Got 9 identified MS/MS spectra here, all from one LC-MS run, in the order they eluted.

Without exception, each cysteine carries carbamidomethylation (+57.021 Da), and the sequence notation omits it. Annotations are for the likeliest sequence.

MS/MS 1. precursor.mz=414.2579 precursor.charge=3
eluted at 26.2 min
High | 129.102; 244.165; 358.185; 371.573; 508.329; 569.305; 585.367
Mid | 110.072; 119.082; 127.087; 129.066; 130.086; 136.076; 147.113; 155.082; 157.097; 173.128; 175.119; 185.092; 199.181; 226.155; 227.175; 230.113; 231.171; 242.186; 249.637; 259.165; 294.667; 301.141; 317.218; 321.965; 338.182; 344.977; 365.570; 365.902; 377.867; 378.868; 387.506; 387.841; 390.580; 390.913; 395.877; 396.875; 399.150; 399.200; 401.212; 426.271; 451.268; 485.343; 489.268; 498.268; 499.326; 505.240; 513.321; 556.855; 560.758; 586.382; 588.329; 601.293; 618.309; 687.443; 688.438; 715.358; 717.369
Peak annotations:
147.113  y1 +K
244.165  y2 +P
485.343  y4 +LK
687.443  y6 +TT
508.329  y9^2 +SLK
556.855  y10^2 +P
371.573  y10^3
585.367  y11^2 +G
390.580  y11^3
129.066  b2 +AG
129.102  y1-H2O
130.086  y1-NH3
226.155  y2-H2O
499.326  y9-H2O^2
426.271  int(PSLK)
390.913  y11^3 M+1
Assignment: AGPSLKTTLKPK [99%]

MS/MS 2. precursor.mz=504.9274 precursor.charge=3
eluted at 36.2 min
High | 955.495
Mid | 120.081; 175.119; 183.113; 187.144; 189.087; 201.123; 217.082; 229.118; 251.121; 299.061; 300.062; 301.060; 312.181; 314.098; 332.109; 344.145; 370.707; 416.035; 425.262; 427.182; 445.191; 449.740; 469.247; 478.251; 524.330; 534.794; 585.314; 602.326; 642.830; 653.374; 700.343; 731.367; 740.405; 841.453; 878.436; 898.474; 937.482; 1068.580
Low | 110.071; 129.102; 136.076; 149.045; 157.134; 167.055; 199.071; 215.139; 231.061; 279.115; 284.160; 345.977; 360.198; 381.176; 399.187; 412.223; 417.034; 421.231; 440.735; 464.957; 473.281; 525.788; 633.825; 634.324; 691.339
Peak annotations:
175.119  y1 +R
312.181  y2 +H
425.262  y3 +I
524.330  y4 +V
653.374  y5 +E
740.405  y6 +S
370.707  y6^2
841.453  y7 +T
421.231  y7^2
898.474  y8 +G
449.740  y8^2
955.495  y9 +G
478.251  y9^2
1068.580  y10 +L
534.794  y10^2
585.314  y11^2 +T
642.830  y12^2 +N(deam)
700.343  y13^2 +D
229.118  b2 +LD
344.145  b3 +N(deam)
445.191  b4 +T
412.223  y7-H2O^2
440.735  y8-H2O^2
937.482  y9-H2O
469.247  y9-H2O^2
525.788  y10-H2O^2
633.825  y12-H2O^2
634.324  y12-NH3^2
691.339  y13-H2O^2
427.182  b4-H2O
201.123  a2
187.144  int(TL-CO)
189.087  int(TS)
199.071  int(N(deam)T-H2O)
215.139  int(TL)
217.082  int(N(deam)T)
231.061  int(DN(deam))
314.098  int(DN(deam)T-H2O)
332.109  int(DN(deam)T)
110.071  immonium H
Assignment: LDN(deam)TLGGTSEVIHR [99%]

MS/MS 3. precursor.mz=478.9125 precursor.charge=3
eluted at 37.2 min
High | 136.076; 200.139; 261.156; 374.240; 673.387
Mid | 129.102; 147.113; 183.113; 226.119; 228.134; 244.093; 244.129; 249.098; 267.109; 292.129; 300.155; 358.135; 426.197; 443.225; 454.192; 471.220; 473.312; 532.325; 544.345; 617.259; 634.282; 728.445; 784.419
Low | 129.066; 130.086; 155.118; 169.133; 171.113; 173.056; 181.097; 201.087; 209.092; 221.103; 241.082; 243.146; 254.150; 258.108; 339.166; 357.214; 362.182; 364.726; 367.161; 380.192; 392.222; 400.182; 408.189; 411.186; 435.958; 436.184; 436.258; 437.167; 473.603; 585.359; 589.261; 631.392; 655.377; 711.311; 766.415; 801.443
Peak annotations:
147.113  y1 +K
261.156  y2 +N
374.240  y3 +I
473.312  y4 +V
544.345  y5 +A
673.387  y6 +E
801.443  y7 +Q
228.134  b2 +NL
400.182  b4 +DG
471.220  b5 +A
634.282  b6 +Y
129.102  y1-H2O
130.086  y1-NH3
243.146  y2-H2O
244.129  y2-NH3
357.214  y3-NH3
655.377  y6-H2O
784.419  y7-NH3
392.222  y7-H2O^2
454.192  b5-NH3
617.259  b6-NH3
200.139  a2
443.225  a5
129.066  int(GA)
171.113  int(AV)
173.056  int(DG)
201.087  int(EA)
244.093  int(DGA)
258.108  int(QE)
292.129  int(YQ)
300.155  int(EAV)
136.076  immonium Y
Assignment: NLDGAYQEAVINK [99%]

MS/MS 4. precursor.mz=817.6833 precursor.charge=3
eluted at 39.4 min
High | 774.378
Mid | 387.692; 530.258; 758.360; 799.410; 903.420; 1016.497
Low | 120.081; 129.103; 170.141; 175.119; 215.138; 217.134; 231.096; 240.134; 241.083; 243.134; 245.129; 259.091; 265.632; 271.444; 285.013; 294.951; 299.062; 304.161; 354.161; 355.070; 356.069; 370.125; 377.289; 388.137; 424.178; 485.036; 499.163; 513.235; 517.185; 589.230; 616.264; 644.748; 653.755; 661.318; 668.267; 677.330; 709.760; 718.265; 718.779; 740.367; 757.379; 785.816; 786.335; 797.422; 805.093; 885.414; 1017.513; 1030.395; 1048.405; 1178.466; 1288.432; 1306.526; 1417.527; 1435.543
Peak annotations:
175.119  y1 +R
304.161  y2 +E
530.258  y4 +PE
265.632  y4^2
677.330  y5 +F
774.378  y6 +P
387.692  y6^2
903.420  y7 +E
1016.497  y8 +I
616.264  b5
1048.405  b9
589.230  b10^2 +E
653.755  b11^2 +E
1435.543  b12 +E
718.265  b12^2
513.235  y4-NH3
885.414  y7-H2O
240.134  b2-H2O
1030.395  b9-H2O
644.748  b11-H2O^2
1417.527  b12-H2O
709.760  b12-NH3^2
215.138  int(EI-CO)
217.134  int(PF-CO)
231.096  int(EE-CO)
241.083  int(EE-H2O)
243.134  int(EI)
245.129  int(PF)
259.091  int(EE)
370.125  int(EEE-H2O)
388.137  int(EEE)
120.081  immonium F
Assignment: EKEDNSSEEEEEIEPFPEER [99%]

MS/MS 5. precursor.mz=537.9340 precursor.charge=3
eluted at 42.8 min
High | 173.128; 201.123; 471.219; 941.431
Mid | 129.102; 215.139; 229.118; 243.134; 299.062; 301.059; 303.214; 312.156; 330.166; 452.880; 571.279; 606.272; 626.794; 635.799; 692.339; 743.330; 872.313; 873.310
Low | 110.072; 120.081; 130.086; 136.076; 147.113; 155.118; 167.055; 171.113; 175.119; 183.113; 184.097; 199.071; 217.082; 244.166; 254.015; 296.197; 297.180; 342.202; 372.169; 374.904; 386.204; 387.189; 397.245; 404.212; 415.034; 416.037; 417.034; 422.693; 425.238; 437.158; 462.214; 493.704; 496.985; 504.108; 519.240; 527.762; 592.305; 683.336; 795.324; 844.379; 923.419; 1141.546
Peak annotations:
147.113  y1 +K
404.212  y3 +QE
519.240  y4 +D
606.272  y5 +S
743.330  y6 +H
372.169  y6^2
844.379  y7 +T
422.693  y7^2
941.431  y8 +P
471.219  y8^2
527.762  y9^2 +I
1141.546  y10 +S
571.279  y10^2
635.799  y11^2 +E
692.339  y12^2 +L
229.118  b2 +N(deam)L
342.202  b3 +L
129.102  y1-H2O
130.086  y1-NH3
386.204  y3-H2O
387.189  y3-NH3
923.419  y8-H2O
462.214  y8-H2O^2
626.794  y11-H2O^2
683.336  y12-H2O^2
201.123  a2
199.071  int(ES-H2O)
215.139  int(LE-CO)
217.082  int(ES)
243.134  int(LE)
312.156  int(LES-H2O)
330.166  int(LES)
110.072  immonium H
Assignment: N(deam)LLESIPTHSDQEK [99%]

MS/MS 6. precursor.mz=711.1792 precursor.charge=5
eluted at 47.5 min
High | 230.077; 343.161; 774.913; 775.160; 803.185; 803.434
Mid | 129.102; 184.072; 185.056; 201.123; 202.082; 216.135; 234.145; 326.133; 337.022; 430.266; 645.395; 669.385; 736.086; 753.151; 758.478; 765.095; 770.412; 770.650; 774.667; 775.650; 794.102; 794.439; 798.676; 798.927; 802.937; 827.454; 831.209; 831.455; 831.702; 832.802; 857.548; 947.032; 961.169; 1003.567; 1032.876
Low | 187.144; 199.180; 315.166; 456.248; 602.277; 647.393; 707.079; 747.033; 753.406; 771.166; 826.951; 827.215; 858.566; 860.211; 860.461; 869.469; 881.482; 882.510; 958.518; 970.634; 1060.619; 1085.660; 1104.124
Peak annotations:
234.145  y2 +SK
430.266  y4 +PV
645.395  y6 +SK
758.478  y7 +I
857.548  y8 +V
970.634  y9 +L
1085.660  y10 +D
647.393  y12^2 +HA
882.510  y16^2
947.032  y17^2 +E
1003.567  y18^2 +L
669.385  y18^3
707.079  y19^3 +L
736.086  y20^3 +S
765.095  y21^3 +S
794.102  y22^3 +S
230.077  b2 +ND
343.161  b3 +L
456.248  b4 +I
129.102  y1-H2O
216.135  y2-H2O
326.133  b3-NH3
202.082  a2
315.166  a3
201.123  int(IS)
794.439  y22^3 M+1
Assignment: NDLISKEEQNSSSLLEENKVHADLVISKPVSK isolated at M+1 [90%]

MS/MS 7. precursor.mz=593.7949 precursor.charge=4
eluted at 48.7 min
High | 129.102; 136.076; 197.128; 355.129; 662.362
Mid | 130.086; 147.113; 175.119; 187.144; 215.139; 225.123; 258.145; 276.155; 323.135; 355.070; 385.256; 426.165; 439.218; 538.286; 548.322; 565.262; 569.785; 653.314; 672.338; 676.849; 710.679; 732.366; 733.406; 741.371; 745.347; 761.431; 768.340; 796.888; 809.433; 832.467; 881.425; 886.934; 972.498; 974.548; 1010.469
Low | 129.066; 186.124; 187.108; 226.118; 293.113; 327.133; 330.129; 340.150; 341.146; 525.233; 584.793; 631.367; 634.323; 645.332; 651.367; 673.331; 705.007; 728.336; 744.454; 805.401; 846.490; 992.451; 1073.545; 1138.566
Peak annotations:
147.113  y1 +K
276.155  y2 +E
439.218  y3 +Y
538.286  y4 +V
653.314  y5 +D
768.340  y6 +D
881.425  y7 +I
1010.469  y8 +E
1138.566  y9 +K
569.785  y9^2
676.849  y11^2 +TL
741.371  y12^2 +E
805.401  y13^2 +Q
886.934  y14^2 +Y
634.323  y15^3 +K
672.338  y16^3 +N
710.679  y17^3 +D
129.102  y1-H2O
130.086  y1-NH3
258.145  y2-H2O
992.451  y8-H2O
732.366  y12-H2O^2
796.888  y13-NH3^2
225.123  b2-H2O
340.150  b3-H2O
745.347  b6-H2O
673.331  b11-NH3^2
215.139  a2
293.113  int(YE)
330.129  int(DDV)
136.076  immonium Y
Assignment: ELDNKYQETLKEIDDVYEK [99%]

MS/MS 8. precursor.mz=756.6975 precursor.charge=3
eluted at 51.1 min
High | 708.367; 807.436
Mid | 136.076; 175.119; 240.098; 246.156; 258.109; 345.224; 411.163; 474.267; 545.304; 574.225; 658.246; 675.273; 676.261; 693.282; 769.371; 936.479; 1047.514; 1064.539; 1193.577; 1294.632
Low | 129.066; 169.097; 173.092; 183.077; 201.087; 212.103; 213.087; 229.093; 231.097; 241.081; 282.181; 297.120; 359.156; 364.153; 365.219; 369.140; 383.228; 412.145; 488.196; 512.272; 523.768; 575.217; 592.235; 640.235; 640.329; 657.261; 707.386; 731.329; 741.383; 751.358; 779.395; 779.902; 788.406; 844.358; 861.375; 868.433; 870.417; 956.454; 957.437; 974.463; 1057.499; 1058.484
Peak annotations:
175.119  y1 +R
246.156  y2 +A
345.224  y3 +V
474.267  y4 +Q(deam)
545.304  y5 +A
708.367  y6 +Y
807.436  y7 +V
936.479  y8 +E
1064.539  y9 +Q
1193.577  y10 +E
1294.632  y11 +T
788.406  y14^2 +PAL
201.087  b2 +EA
258.109  b3 +G
592.235  b6 +GNY
693.282  b7 +T
861.375  b9 +PA
974.463  b10 +L
1047.514  y9-NH3
523.768  y9-H2O^2
779.395  y14-H2O^2
183.077  b2-H2O
240.098  b3-H2O
297.120  b4-H2O
411.163  b5-H2O
412.145  b5-NH3
574.225  b6-H2O
675.273  b7-H2O
676.261  b7-NH3
956.454  b10-H2O
957.437  b10-NH3
1057.499  b11-H2O
1058.484  b11-NH3
173.092  a2
129.066  int(AG)
169.097  int(PA)
213.087  int(TE-H2O)
229.093  int(GGN)
231.097  int(TE)
282.181  int(PAL)
359.156  int(TEQ)
364.153  int(YAQ(deam))
383.228  int(TPAL)
488.196  int(TEQE)
512.272  int(PALTE)
640.329  int(PALTEQ)
136.076  immonium Y
779.902  y14-H2O^2 M+1
Assignment: EAGGNYTPALTEQEVYAQ(deam)VAR [99%]

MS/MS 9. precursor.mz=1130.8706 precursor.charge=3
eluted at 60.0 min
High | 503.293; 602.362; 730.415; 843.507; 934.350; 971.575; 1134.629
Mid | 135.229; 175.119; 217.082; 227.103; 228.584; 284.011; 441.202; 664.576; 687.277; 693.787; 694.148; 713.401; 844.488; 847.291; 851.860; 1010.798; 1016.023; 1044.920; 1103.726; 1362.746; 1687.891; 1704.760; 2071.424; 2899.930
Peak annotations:
175.119  y1 +R
503.293  y4 +NTL
602.362  y5 +V
730.415  y6 +Q
843.507  y7 +L
971.575  y8 +Q
1134.629  y9 +Y
1362.746  y11 +DL
1687.891  y14 +PEV
847.291  b9
934.350  b10 +S
687.277  b14^2
851.860  b17^2 +IDT
713.401  y6-NH3
217.082  int(DT)
227.103  int(PE)
Assignment: KGSDDDGGDSPVQDIDTPEVDLYQLQVNTLR isolated at M+1 [90%]

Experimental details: Material from Homo sapiens was analysed. Protein digestion was performed with trypsin. The method of fragmentation was HCD.